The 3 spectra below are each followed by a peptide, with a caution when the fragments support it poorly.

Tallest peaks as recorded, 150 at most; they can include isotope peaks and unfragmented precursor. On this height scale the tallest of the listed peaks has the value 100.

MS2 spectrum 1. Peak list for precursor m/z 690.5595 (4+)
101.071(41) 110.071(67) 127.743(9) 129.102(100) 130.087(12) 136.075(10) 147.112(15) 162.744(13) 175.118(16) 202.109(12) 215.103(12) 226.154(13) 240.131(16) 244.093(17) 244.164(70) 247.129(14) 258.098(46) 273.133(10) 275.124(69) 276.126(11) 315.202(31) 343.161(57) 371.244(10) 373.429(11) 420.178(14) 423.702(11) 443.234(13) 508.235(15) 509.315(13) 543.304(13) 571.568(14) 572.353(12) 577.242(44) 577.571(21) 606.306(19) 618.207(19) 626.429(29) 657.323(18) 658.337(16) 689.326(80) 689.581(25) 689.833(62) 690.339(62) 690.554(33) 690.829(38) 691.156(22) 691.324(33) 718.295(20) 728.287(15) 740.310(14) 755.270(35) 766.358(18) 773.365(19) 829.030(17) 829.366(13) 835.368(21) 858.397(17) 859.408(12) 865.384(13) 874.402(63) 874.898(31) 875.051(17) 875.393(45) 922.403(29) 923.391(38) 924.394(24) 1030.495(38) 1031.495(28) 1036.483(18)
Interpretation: HHYDSDEKSETRENGVTDDLDAPK as its M+1 isotope (prob. 0.50); or HHYDSDEKSETREN[Deamidated]GVTDDLDAPK (prob. 0.40)
Peak annotations, taking the likeliest candidate: immonium H 110.071 | y1-H2O+ 129.102 | y1-NH3+ 130.087 | immonium Y 136.075 | y1+ 147.112 | y2-H2O+ 226.154 | y2+ 244.164 | a2+ 247.129 | b2+ 275.124 | b2+ isotope 276.126 | y3+ 315.202 | b3-H2O+ 420.178 | y5+ 543.304 | y6+ 658.337 | b6+ 755.270 | y7+ 773.365 | y16-NH3++ 865.384 | y8+ 874.402 | y10+ 1030.495 | y10+ isotope 1031.495

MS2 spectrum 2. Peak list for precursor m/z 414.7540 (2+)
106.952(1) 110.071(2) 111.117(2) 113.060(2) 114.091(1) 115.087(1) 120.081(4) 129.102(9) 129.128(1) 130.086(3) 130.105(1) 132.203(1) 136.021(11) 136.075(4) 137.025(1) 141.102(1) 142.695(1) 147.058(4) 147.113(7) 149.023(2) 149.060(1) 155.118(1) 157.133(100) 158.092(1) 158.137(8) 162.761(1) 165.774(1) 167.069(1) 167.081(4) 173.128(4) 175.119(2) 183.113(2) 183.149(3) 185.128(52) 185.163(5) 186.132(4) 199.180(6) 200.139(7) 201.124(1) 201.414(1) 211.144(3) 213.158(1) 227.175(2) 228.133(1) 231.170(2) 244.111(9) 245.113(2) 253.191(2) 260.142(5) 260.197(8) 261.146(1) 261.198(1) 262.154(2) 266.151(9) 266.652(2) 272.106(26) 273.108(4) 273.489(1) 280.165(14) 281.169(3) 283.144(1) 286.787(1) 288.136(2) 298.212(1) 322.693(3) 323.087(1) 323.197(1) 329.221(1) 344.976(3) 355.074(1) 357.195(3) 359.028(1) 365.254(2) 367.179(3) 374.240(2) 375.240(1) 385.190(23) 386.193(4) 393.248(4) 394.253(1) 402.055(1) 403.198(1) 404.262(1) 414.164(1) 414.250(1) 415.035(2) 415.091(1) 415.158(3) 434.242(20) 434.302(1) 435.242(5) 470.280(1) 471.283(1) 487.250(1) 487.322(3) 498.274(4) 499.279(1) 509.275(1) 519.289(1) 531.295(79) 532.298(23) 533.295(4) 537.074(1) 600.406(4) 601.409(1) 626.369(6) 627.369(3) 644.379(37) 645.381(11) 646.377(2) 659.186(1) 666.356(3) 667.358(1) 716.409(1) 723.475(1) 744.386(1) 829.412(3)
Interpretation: AILPC[Propionamide]IK (prob. 0.70)
Peak annotations: y1-H2O+ 129.102 | y1-NH3+ 130.086 | y1-H2O+ isotope 130.105 | y1+ 147.113 | a2+ 157.133 | a2+ isotope 158.137 | LP-CO internal 183.149 | b2+ 185.128 | b2+ isotope 186.132 | IL-CO internal 199.180 | LP internal 211.144 | IL internal 227.175 | PC[Propionamide]-CO internal 244.111 | PC[Propionamide]-CO internal isotope 245.113 | C[Propionamide]I-CO internal 260.142 | y2+ 260.197 | C[Propionamide]I-CO internal isotope 261.146 | y2+ isotope 261.198 | y4++ 266.151 | y4++ isotope 266.652 | PC[Propionamide] internal 272.106 | PC[Propionamide] internal isotope 273.108 | C[Propionamide]I internal 288.136 | b3+ 298.212 | y5++ 322.693 | y5++ isotope 323.197 | LPC[Propionamide] internal 385.190 | LPC[Propionamide] internal isotope 386.193 | y3+ 434.242 | y3+ isotope 435.242 | ILPC[Propionamide] internal 498.274 | ILPC[Propionamide] internal isotope 499.279 | y4+ 531.295 | y4+ isotope 532.298 | y5+ 644.379 | y5+ isotope 645.381

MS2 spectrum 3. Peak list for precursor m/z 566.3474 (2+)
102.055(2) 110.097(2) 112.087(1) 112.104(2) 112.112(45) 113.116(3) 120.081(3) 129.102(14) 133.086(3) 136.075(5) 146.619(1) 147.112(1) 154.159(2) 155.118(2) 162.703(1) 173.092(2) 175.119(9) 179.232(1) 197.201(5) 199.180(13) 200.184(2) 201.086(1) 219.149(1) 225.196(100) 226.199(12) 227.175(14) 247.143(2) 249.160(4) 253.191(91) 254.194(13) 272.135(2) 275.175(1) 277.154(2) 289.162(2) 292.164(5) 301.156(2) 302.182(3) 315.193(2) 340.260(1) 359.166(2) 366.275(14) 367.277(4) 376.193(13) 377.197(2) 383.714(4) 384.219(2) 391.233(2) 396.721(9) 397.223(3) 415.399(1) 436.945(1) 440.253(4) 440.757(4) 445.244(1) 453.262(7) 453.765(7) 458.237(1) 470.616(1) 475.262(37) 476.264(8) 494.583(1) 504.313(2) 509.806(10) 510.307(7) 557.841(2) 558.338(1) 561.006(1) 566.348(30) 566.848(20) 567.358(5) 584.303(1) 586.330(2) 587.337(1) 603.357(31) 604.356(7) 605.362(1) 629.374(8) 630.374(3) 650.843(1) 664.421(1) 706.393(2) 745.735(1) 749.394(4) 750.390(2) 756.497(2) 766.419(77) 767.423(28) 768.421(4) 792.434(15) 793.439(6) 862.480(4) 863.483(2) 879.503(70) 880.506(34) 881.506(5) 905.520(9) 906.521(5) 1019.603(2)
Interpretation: [Delta:H(2)C(2)]-LLIYKVSNR (prob. 0.70)
Peak annotations: immonium R-NH3 112.087 | a1+ 112.112 | a1+ isotope 113.116 | immonium Y 136.075 | y1+ 175.119 | LI-CO internal 199.180 | LI-CO internal isotope 200.184 | a2+ 225.196 | a2+ isotope 226.199 | LI internal 227.175 | IY-CO internal 249.160 | b2+ 253.191 | b2+ isotope 254.194 | y2-NH3+ 272.135 | IY internal 277.154 | y2+ 289.162 | YK internal 292.164 | y5++ 302.182 | y3-NH3+ 359.166 | b3+ 366.275 | b3+ isotope 367.277 | y3+ 376.193 | y3+ isotope 377.197 | y6++ 383.714 | y6++ isotope 384.219 | YKV internal 391.233 | y7++ 440.253 | y7++ isotope 440.757 | y4-NH3+ 458.237 | y4+ 475.262 | y4+ isotope 476.264 | parent++ 566.348 | parent++ isotope 566.848 | y5-NH3+ 586.330 | y5-NH3+ isotope 587.337 | y5+ 603.357 | y5+ isotope 604.356 | y5+ 2nd isotope 605.362 | y6-NH3+ 749.394 | b6+ 756.497 | y6+ 766.419 | y6+ isotope 767.423 | y6+ 2nd isotope 768.421 | y7-NH3+ 862.480 | y7-NH3+ isotope 863.483 | y7+ 879.503 | y7+ isotope 880.506 | y7+ 2nd isotope 881.506

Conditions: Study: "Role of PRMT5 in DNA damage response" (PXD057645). Species of origin: Homo sapiens. Sample details: treatment: untreated. The proteins underwent trypsin digestion. Instrument: Orbitrap Exploris 240 (fragmentation by HCD).